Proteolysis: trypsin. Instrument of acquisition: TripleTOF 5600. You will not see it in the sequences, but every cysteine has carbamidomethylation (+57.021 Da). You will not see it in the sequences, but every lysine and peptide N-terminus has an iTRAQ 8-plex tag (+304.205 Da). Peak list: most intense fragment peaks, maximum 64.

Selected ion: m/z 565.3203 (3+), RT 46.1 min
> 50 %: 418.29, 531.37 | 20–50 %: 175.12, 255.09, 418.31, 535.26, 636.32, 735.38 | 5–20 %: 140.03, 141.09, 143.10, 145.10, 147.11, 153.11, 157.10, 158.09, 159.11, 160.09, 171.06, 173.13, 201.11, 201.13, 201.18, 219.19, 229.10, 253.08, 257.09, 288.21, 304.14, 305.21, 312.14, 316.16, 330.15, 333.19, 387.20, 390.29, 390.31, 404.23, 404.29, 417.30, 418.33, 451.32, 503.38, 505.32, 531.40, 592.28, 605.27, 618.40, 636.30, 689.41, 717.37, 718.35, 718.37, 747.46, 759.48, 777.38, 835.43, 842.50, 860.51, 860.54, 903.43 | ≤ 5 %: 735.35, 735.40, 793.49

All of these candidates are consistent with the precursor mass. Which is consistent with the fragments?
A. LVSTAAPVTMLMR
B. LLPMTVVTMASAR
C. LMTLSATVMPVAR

Best fit: B

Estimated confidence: firm
Peak identities: y(1) +R = 175.12, y(3) +SA = 333.19, y(4) +A = 404.23, y(5) +M = 535.26, y(6) +T = 636.32, y(7) +V = 735.38, b(1) +L = 418.29, b(2) +L = 531.37, b(4) +PM = 759.48, b(5) +T = 860.51, y(1)-17 = 158.09, y(3)-17 = 316.16, y(4)-17 = 387.20, y(7)-18 = 717.37, y(7)-17 = 718.35, b(5)-18 = 842.50, a(1) = 390.29, a(2) = 503.38